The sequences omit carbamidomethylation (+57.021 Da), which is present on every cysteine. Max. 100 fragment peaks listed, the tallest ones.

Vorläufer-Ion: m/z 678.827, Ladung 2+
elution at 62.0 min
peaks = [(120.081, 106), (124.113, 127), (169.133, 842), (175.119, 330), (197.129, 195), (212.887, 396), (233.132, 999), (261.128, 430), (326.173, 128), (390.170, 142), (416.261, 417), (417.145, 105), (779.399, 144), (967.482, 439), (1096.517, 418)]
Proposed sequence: M(ox)LESTTFDQIR (low); M(ox)LESTTFDQLR (low)
The sequence fits with Ile and with Leu.
Precursor neutral mass: 1355.639 Da
Labelled peaks, taking the likeliest candidate: 120.081 = imm(F), 175.119 = y1, 197.129 = b2-64, 233.132 = a2, 261.128 = b2, 326.173 = b3-64, 390.170 = b3, 416.261 = y3, 779.399 = y6, 967.482 = y8, 1096.517 = y9

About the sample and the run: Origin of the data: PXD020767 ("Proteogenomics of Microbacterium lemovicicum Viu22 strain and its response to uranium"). The sample was obtained from Microbacterium sp. LEw-1055. Conditions of this sample: strain: Viu22. Digestion enzyme: trypsin. For these measurements the instrument was Q Exactive HF.